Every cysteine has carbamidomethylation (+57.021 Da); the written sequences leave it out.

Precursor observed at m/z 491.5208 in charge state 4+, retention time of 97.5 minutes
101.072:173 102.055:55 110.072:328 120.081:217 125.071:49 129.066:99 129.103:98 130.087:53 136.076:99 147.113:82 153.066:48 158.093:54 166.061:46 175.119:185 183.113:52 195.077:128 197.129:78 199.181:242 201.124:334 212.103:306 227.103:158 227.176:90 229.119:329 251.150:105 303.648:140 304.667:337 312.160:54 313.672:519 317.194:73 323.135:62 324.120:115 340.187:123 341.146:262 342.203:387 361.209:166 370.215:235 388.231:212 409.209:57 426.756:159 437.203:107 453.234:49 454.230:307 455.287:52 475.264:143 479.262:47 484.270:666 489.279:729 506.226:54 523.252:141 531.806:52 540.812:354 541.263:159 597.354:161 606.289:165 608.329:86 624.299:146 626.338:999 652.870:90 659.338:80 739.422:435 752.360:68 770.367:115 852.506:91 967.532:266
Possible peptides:
- NPELSTQLIDIIHTAAAR, 98%
Modifications: none | Elemental formula: C85H143N25O28 | Mass error: +0.3 ppm | Explained intensity: 88% | Protein match: Testis-expressed protein 10 (TEX10, Q9NXF1) | Organism: Homo sapiens | Residues whose order the peaks leave open: N1-P2, T6-Q7
Fragment ions: [(101.072, "immonium Q"), (102.055, "immonium E"), (110.072, "immonium H"), (158.093, "y1-NH3"), (175.119, "y1"), (183.113, "internal-LS-H2O"), (195.077, "b2-NH3"), (199.181, "internal-LI-CO"), (201.124, "internal-LS"), (212.103, "b2"), (227.103, "internal-PE"), (227.176, "internal-LI"), (229.119, "internal-ID"), (251.150, "internal-IH"), (304.667, "y6-H2O^2"), (313.672, "y6^2"), (317.194, "y3"), (323.135, "b3-H2O"), (324.120, "b3-NH3"), (340.187, "internal-PEL"), (341.146, "b3"), (342.203, "internal-LID"), (361.209, "y7-H2O^2"), (370.215, "y7^2"), (388.231, "y4"), (426.756, "y8^2"), (437.203, "b4-NH3"), (454.230, "b4"), (455.287, "internal-LIDI"), (475.264, "y9-H2O^2"), (479.262, "internal-DIIH"), (484.270, "y9^2"), (489.279, "y5"), (523.252, "b5-H2O"), (531.806, "y10-H2O^2"), (540.812, "y10^2"), (541.263, "b5"), (597.354, "y11^2"), (608.329, "y6-H2O"), (624.299, "b6-H2O"), (626.338, "y6"), (652.870, "y12-NH3^2"), (739.422, "y7"), (752.360, "b7-H2O"), (770.367, "b7"), (852.506, "y8"), (967.532, "y9")]

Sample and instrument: The sample originates from Homo sapiens. Recorded for this sample: material: bladder tissue; method: LC-MS/MS, Q Exactive HF. Proteolytic enzyme: trypsin. Dissociation method: HCD.